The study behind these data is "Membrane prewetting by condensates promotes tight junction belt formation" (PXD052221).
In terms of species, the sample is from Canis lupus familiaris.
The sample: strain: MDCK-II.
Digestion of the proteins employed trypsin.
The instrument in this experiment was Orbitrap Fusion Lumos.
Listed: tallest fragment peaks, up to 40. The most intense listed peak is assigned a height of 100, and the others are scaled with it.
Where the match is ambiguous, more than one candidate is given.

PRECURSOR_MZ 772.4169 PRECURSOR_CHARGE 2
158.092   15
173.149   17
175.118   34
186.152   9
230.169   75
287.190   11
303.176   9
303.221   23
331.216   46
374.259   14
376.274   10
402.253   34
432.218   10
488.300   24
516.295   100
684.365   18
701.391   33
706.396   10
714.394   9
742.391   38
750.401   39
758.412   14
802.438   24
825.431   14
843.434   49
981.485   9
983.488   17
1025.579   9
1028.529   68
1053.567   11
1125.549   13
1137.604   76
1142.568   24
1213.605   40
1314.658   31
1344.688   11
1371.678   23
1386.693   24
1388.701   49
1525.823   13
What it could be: {"[TMT6plex]-TANPETPLTSQR": 0.99}
Error: -0.8 ppm | Explained intensity: 73% | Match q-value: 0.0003 | Source protein: Arf-GAP with Rho-GAP domain, ANK repeat and PH domain-containing protein 3 (ARAP3, A0A8C0RAT6) | Species: Canis lupus | Observed mass: 1542.819 Da | Order not shown by the fragments: P4-E5, P7-L8, T9-S10
Peak annotations:
* 158.092 = y1-NH3+
* 175.118 = y1+
* 230.169 = whole tag
* 303.176 = y2+
* 303.221 = a1+
* 331.216 = b1+
* 374.259 = a2+
* 402.253 = b2+
* 488.300 = a3+
* 516.295 = b3+
* 684.365 = y6-NH3+
* 701.391 = y6+
* 714.394 = a5+
* 742.391 = b5+
* 802.438 = y7+
* 825.431 = b6-H2O+
* 843.434 = b6+
* 1025.579 = a8+
* 1028.529 = y9+
* 1053.567 = b8+
* 1125.549 = y10-NH3+
* 1137.604 = b9-NH3+
* 1142.568 = y10+
* 1213.605 = y11+